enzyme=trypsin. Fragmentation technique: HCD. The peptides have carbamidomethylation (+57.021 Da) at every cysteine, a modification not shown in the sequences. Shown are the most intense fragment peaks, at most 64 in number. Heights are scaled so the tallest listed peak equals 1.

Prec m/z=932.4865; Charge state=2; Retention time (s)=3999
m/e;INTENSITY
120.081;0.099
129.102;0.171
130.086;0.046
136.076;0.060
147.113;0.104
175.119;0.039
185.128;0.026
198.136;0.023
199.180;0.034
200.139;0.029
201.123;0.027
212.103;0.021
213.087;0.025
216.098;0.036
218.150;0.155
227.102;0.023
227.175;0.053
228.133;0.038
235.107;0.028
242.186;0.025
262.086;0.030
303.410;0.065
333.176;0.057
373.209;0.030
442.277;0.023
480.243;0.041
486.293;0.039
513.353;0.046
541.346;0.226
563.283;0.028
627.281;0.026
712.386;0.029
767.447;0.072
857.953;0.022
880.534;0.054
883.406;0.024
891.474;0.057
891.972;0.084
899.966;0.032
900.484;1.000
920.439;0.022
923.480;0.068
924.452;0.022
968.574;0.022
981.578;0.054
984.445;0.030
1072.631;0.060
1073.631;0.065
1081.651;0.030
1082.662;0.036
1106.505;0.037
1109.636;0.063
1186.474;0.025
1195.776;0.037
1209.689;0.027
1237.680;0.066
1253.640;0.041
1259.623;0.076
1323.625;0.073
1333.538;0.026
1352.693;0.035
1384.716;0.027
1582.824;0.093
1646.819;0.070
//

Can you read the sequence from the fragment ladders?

The precursor ion at m/z 932.4865 carries charge 2+, so its neutral mass is 1862.958 Da.

We read the y series from the C-terminus, starting from water plus a proton (19.018):
y1 147.113: +128.095 = K
y2 218.150: +71.037 = A
y3 333.176: +115.026 = D
y4 480.243: +147.067 = F
y5 627.281: +147.038 = M(+15.99)
y7 883.406: +256.125 = perhaps Q + Q
y8 984.445: +101.039 = T
y 1323.625: +339.180 = a stretch of undetermined residues
The last y ion falls 540.34 short of MH+, which corresponds to a stretch of undetermined residues

b ladder from the N-terminus, baseline proton = 1.007:
b 442.277: +441.270 = a stretch of undetermined residues
b 541.346: +99.069 = V
b 767.447: +226.101 = a gap (could be E + P, in either order)
b 880.534: +113.087 = L/I
b 981.578: +101.044 = T
b 1109.636: +128.058 = Q
b 1237.680: +128.044 = Q
b 1384.716: +147.036 = M(+15.99)
b 1646.819: +262.103 = a gap (could be D + F, in either order)
The last b ion falls 199.14 short of MH+ minus water, which corresponds to a gap (could be A + K, in either order)

Partial sequence: <441.270>V<226.101>LTQQM(ox)FDAK. Read L as L or I.

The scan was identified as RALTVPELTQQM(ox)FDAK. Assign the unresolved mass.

The gap of 441.270 is RALT, calculated 441.270.
The gap of 226.101 is PE, calculated 226.095.
The whole peptide comes to 1862.956 Da, against 1862.958 measured.

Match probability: 0.99
Ion assignments:
120.081 immonium F
129.102 y1-H2O
130.086 y1-NH3
147.113 y1
200.139 y2-H2O
201.123 y2-NH3
218.150 y2
333.176 y3
442.277 b4
480.243 y4
513.353 a5
541.346 b5
563.283 y5-CH4SO
627.281 y5
767.447 b7
880.534 b8
883.406 y7
900.484 parent-CH4SO^2
923.480 parent-H2O^2
981.578 b9
984.445 y8
1109.636 b10
1209.689 a11
1237.680 b11
1259.623 y11-CH4SO
1323.625 y11
1384.716 b12
1582.824 b14-CH4SO
1646.819 b14